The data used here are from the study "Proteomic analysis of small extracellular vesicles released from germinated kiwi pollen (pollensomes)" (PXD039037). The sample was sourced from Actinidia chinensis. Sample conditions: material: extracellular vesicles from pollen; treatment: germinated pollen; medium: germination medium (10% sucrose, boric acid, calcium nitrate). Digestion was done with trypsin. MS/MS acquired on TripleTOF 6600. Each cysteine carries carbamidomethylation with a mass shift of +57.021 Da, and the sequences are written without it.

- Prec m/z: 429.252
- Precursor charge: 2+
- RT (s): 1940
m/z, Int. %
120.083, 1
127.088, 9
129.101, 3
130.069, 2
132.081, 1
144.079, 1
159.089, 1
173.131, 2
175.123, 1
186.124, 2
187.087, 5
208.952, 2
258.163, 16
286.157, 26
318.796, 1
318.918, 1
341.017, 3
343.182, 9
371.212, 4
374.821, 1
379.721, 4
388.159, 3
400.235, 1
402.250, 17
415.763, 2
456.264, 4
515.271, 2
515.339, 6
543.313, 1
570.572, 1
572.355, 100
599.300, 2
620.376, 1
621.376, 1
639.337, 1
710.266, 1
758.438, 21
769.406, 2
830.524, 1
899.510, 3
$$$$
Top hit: VWGIGIGR - 0.99
Formula: C40H64N12O9
Monoisotopic mass: 856.4919 Da
Matched intensity: 78%
Bonds covered: 5 of 7
Fragment annotation: Imm-W = 159.089, y1 = 175.123, a2 = 258.163, b2 = 286.157, b3 = 343.182, y7-NH3++ = 371.212, y7++ = 379.721, y4 = 402.250, b4 = 456.264, y5 = 515.339, y6 = 572.355, y7 = 758.438